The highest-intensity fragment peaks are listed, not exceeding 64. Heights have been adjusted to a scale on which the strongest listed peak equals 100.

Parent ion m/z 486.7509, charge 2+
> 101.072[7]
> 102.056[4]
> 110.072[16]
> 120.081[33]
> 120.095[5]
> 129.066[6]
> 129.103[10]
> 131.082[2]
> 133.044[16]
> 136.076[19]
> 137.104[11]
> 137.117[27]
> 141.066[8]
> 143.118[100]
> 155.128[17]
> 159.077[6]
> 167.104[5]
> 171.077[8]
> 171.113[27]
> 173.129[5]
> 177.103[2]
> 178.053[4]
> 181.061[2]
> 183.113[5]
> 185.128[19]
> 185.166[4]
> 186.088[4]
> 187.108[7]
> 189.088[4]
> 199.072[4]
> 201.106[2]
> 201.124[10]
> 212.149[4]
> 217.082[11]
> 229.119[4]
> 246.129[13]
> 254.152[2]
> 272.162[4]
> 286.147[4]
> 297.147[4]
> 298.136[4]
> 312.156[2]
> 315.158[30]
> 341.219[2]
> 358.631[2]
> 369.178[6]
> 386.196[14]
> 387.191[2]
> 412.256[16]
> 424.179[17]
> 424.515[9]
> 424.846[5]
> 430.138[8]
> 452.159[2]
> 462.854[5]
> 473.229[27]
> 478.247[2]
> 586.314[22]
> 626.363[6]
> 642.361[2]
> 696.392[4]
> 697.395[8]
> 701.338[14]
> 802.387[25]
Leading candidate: GLTDLSAC(cam)K(+8) - 99%
Elemental formula: C33[13C]6H69N9[15N]2O15S | Calculated mass: 971.4837 Da | Mass error: +3.6 ppm | Explained intensity: 59% | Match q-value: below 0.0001 | From protein: Nucleolar protein 56 (NOP56, O00567) | Precursor neutral mass: 971.487 Da | Order taken from the database: G1-L2
Ion assignments:
131.082	int(SA-CO)
133.044	imm(C(cam))
137.117	y1-H2O
141.066	int(SA-H2O)
143.118	a2
155.128	y1
159.077	int(SA)
171.113	b2
173.129	int(LS-CO)
183.113	int(LS-H2O)
189.088	int(TD-CO)
199.072	int(TD-H2O)
201.124	int(LS)
217.082	int(TD)
229.119	int(DL)
254.152	b3-H2O
272.162	b3
297.147	y2-H2O
298.136	y2-NH3
315.158	y2
369.178	b4-H2O
386.196	y3
387.191	b4
473.229	y4
586.314	y5
701.338	y6
802.387	y7

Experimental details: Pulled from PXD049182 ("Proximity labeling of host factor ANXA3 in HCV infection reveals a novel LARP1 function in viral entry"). SILAC-labeled Huh7.5 cells, biotin labeling, streptavidin pull-down of mixed light/heavy lysates, SDS-PAGE and in-gel trypsin digestion; nanoAcquity C18 60 min gradient, Q Exactive DDA top15 HCD. Digestion of the proteins employed trypsin. Data were collected with HCD fragmentation on Q Exactive.